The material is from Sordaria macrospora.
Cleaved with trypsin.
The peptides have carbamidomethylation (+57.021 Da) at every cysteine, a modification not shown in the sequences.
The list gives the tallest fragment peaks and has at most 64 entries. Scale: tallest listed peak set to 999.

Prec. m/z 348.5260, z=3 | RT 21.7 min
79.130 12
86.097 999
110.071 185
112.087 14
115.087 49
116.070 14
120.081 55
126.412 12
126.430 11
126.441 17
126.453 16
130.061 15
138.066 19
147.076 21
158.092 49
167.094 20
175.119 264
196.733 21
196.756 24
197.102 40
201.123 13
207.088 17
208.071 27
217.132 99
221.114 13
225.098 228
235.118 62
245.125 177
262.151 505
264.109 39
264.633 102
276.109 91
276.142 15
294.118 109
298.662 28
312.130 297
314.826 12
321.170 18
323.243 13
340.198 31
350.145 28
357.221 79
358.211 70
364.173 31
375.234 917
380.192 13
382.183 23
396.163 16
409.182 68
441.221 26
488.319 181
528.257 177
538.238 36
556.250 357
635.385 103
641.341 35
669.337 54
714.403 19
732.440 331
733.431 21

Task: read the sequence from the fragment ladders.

A neutral mass of 1042.556 Da follows from the precursor at m/z 348.5260 with charge 3+.

Stepping through the y ions from the C-terminus, beginning from water plus a proton (19.018):
y1 175.119: +156.101 = R
y2 262.151: +87.032 = S
y3 375.234: +113.083 = L/I
y4 488.319: +113.085 = L/I
y5 635.385: +147.066 = F
y6 732.440: +97.055 = P
How far from the last y ion to MH+? 311.12 = an unread stretch

b ladder, read from the N-terminal end, beginning with a proton (1.007):
b? 312.130: +311.123 = an unread stretch
b? 409.182: +97.052 = P
b? 556.250: +147.068 = F
b? 669.337: +113.087 = L/I
Remaining mass between the last b ion and MH+ - H2O: 356.22 = an unread stretch

Combined: [311.123]PFLLSR. These steps give only the mass of each gap. Mass does not tell L from I, so L stands for either.

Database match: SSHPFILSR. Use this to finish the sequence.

The gap of 311.123 is SSH, calculated 311.123.
Total: 1042.556 Da calculated, 1042.556 Da from the precursor.

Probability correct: 0.95
Other candidates: SHSPFILSR - 0.05
What each peak is, assuming the first:
86.097 → imm(L/I)
110.071 → imm(H)
112.087 → imm(R-NH3)
120.081 → imm(F)
147.076 → a2
158.092 → y1-NH3
175.119 → y1
197.102 → internal-SH-CO
201.123 → internal-LS
207.088 → internal-SH-H2O
225.098 → internal-SH
235.118 → internal-HP
245.125 → y2-NH3
262.151 → y2
294.118 → b3-H2O
312.130 → b3
357.221 → y3-H2O
358.211 → y3-NH3
375.234 → y3
409.182 → b4
488.319 → y4
528.257 → a5
538.238 → b5-H2O
556.250 → b5
635.385 → y5
641.341 → a6
669.337 → b6
732.440 → y6